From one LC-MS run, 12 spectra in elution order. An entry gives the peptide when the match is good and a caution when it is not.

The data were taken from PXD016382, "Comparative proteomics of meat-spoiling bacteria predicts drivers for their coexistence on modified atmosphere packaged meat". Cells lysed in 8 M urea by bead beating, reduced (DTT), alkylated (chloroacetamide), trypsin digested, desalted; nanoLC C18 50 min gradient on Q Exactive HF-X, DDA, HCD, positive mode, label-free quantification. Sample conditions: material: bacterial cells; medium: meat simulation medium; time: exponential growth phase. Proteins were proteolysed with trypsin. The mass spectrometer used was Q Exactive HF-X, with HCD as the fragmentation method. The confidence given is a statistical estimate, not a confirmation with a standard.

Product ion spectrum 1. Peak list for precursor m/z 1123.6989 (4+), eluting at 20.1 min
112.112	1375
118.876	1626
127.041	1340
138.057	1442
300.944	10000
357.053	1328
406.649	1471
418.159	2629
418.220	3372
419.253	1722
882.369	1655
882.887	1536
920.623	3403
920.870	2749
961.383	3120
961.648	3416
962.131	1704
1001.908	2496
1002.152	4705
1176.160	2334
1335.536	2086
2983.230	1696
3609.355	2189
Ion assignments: nothing assigned
Candidate: unassigned

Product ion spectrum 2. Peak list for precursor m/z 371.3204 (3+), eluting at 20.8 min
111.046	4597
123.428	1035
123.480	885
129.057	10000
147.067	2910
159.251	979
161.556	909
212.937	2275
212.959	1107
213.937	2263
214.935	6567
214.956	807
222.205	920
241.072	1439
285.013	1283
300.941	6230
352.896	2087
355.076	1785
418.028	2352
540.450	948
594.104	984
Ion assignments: nothing assigned
Candidate: no confident match

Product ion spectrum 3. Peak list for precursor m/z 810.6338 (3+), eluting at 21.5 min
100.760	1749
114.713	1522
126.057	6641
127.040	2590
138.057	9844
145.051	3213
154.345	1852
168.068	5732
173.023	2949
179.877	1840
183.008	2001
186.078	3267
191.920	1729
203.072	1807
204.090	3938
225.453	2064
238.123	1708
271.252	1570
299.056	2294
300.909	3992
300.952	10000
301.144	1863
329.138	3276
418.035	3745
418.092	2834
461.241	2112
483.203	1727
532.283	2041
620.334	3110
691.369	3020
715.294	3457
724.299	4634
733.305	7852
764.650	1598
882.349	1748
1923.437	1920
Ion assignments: nothing assigned
Candidate: unassigned

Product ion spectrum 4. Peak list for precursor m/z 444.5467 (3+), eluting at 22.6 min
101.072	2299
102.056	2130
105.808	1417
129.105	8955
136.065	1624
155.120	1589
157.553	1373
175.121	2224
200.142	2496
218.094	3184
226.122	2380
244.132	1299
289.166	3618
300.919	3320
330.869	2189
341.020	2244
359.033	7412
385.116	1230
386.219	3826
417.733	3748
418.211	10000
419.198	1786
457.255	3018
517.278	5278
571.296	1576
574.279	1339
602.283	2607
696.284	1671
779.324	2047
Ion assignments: nothing assigned
Candidate: unassigned

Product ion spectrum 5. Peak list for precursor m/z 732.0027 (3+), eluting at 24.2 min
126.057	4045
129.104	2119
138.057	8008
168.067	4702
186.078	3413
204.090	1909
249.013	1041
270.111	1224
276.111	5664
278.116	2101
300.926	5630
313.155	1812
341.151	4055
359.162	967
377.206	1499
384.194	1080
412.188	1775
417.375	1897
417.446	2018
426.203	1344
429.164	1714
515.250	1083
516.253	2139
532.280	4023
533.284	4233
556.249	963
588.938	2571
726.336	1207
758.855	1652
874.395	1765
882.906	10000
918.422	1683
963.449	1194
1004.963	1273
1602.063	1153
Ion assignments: nothing assigned
Candidate: unknown

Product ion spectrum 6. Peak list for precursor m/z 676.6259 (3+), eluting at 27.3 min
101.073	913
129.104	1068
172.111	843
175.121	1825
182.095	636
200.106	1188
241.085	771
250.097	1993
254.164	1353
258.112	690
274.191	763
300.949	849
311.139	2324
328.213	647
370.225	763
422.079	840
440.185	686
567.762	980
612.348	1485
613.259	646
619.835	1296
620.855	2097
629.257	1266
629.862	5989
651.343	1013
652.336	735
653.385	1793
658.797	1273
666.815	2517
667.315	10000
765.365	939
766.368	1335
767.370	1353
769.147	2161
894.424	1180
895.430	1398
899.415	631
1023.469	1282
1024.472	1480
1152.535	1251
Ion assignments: nothing assigned
Candidate: none found

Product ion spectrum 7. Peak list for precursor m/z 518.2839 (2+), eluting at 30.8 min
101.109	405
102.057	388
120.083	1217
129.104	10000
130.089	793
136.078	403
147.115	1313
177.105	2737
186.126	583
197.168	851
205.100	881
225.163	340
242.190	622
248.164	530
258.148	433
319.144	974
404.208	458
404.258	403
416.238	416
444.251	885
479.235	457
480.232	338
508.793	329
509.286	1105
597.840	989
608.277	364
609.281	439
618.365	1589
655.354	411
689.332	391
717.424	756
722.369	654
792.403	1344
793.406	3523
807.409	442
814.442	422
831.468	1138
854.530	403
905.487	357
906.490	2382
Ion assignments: 147.115 is y1; 404.258 is y3; 717.424 is y6; 831.468 is y7; 416.238 is y7(2+); 205.100 is b2; 319.144 is b3; 129.104 is y1-18; 130.089 is y1-17; 258.148 is y2-18; 814.442 is y7-17; 177.105 is a2; 101.109 is imm(K); 102.057 is imm(E); 120.083 is imm(F)
Candidate: GFNVVDKEK (0.75) / none of these (0.25)

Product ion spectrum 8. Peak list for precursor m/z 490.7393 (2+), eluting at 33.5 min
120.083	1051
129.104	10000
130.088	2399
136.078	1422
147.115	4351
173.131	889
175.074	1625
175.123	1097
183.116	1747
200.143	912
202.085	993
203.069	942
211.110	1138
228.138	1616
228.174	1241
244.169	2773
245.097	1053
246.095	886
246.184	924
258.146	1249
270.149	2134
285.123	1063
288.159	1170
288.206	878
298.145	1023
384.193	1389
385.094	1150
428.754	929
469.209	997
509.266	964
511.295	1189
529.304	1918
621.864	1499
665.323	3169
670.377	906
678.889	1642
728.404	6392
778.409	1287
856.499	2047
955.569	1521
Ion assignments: 147.115 is y1; 244.169 is y2; 665.323 is y5; 778.409 is y6; 203.069 is b2; 129.104 is y1-18; 130.088 is y1-17; 298.145 is b3-18; 175.074 is a2; 288.159 is a3; 136.078 is imm(Y)
Candidate: DSLYEEPK (0.65) / none of these (0.35)

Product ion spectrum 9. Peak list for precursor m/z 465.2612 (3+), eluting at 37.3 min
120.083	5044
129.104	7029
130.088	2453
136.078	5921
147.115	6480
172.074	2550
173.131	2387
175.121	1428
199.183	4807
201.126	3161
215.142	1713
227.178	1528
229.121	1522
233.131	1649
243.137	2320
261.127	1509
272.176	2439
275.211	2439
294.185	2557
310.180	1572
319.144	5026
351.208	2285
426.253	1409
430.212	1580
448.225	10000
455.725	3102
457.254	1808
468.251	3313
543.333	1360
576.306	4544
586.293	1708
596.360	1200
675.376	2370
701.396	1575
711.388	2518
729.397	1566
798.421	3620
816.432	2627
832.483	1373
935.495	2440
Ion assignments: nothing assigned
Candidate: not identified

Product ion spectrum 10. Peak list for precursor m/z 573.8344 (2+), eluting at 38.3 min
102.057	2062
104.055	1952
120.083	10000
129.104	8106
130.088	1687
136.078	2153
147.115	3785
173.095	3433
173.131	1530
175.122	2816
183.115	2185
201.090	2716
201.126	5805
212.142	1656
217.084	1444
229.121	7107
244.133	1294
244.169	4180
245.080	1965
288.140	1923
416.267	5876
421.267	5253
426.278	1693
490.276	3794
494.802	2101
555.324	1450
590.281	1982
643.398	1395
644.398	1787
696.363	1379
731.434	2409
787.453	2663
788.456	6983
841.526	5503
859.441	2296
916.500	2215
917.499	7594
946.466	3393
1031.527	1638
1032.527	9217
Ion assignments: 147.115 is y1; 841.526 is y7; 421.267 is y7(2+); 494.802 is y8(2+); 130.088 is y1-17; 120.083 is imm(F)
Candidate: ASFPDKQILK (0.40) / none of these (0.60)

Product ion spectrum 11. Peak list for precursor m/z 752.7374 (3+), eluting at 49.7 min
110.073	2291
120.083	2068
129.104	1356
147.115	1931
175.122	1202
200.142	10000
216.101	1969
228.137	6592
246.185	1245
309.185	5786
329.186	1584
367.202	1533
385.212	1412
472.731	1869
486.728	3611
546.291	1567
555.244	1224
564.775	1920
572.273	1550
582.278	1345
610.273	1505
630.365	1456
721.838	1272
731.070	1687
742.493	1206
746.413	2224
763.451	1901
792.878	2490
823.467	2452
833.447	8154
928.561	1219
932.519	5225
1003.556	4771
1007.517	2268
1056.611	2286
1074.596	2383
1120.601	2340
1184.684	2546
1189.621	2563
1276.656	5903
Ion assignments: nothing assigned
Candidate: no peptide assigned

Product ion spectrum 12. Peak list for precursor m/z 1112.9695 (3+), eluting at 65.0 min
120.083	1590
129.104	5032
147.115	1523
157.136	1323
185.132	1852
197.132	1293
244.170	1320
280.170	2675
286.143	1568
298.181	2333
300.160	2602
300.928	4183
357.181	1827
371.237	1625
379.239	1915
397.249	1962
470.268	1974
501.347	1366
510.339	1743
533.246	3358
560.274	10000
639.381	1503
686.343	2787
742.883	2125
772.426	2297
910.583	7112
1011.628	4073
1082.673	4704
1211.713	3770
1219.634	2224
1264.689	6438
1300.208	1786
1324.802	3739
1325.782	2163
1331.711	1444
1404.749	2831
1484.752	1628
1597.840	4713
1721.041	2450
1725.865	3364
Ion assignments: nothing assigned
Candidate: no confident match